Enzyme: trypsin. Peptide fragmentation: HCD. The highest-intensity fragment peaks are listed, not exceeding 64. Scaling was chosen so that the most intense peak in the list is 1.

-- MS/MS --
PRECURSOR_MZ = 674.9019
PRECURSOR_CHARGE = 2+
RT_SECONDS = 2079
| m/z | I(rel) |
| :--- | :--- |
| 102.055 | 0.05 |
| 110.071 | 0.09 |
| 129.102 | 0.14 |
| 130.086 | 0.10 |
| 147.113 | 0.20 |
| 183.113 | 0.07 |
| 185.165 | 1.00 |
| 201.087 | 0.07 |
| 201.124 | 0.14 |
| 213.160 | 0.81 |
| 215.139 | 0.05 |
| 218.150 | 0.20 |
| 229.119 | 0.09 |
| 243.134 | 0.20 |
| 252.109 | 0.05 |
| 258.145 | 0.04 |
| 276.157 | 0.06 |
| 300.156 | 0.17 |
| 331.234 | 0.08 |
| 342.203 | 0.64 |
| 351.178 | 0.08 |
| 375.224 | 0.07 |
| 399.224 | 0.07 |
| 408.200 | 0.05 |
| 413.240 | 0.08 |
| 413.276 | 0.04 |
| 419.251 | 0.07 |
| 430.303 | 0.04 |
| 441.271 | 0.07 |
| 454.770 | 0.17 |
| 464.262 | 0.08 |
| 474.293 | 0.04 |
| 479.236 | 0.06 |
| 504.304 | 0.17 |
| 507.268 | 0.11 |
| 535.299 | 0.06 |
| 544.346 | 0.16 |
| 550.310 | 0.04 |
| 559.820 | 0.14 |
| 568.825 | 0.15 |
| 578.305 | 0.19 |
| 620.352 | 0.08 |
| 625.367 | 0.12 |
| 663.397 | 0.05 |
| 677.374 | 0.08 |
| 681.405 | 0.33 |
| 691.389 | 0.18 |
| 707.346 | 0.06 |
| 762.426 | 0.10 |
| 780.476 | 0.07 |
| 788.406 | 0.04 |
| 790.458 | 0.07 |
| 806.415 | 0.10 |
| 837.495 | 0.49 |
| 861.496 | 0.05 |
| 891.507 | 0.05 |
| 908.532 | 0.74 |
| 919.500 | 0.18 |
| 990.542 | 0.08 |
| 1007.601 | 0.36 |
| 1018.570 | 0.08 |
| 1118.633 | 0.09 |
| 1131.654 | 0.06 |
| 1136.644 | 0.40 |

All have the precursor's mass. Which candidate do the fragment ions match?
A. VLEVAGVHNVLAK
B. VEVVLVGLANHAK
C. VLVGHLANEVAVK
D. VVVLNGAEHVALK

Select A (VLEVAGVHNVLAK). Matched b and y ions: 22 for A, 5 for B, 5 for C and 6 for D.

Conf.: very high, 99%
Peak annotations:
147.113	y1
218.150	y2
331.234	y3
430.303	y4
544.346	y5
681.405	y6
780.476	y7
837.495	y8
419.251	y8²⁺
908.532	y9
454.770	y9²⁺
1007.601	y10
504.304	y10²⁺
1136.644	y11
568.825	y11²⁺
625.367	y12²⁺
213.160	b2
342.203	b3
441.271	b4
919.500	b9
1018.570	b10
1131.654	b11
129.102	y1-H2O
130.086	y1-NH3
201.124	y2-NH3
413.276	y4-NH3
891.507	y9-NH3
1118.633	y11-H2O
559.820	y11-H2O²⁺
185.165	a2
215.139	internal LE-CO
229.119	internal EV
243.134	internal LE
252.109	internal HN
300.156	internal EVA
351.178	internal VHN
408.200	internal GVHN
413.240	internal LEVA
464.262	internal HNVL
102.055	imm. E
110.071	imm. H